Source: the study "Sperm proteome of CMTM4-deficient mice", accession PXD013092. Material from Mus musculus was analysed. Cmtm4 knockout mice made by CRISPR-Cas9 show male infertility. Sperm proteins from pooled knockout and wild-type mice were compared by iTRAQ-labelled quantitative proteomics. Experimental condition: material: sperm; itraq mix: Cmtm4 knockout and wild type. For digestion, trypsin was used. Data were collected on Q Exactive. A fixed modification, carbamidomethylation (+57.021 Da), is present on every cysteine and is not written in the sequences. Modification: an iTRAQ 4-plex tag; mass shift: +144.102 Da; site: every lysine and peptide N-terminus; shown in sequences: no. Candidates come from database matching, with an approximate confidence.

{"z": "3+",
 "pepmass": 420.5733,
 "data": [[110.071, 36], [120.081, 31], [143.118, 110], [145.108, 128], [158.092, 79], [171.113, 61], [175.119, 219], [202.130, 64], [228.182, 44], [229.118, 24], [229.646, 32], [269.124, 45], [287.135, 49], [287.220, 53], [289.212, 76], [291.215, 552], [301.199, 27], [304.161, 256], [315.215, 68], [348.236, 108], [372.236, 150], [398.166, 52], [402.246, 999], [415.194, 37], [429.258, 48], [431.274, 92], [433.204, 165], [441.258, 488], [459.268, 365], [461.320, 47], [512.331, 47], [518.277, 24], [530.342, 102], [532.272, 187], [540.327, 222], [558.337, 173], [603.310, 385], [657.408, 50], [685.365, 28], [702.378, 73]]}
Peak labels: y1 +R 175.119; y2 +E 304.161; y3 +E 433.204; y4 +V 532.272; y5 +A 603.310; y6 +V 702.378; b1 +G 202.130; b2 +L 315.215; b3 +G 372.236; b4 +S 459.268; b5 +V 558.337; b6 +V 657.408; y1-NH3 158.092; y2-NH3 287.135; y3-H2O 415.194; b4-H2O 441.258; b5-H2O 540.327; a2 287.220; a4 431.274; a5 530.342; int. LG-CO 143.118; int. LG 171.113; int. VE 229.118; cleaved tag 145.108
Suggested sequence: GLGSVVAVEER [confident, 99%]
Matched intensity: 62% | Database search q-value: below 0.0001 | From protein: Epididymis-specific alpha-mannosidase (Man2b2, O54782) | Residues: 953-963 | Organism: Mus musculus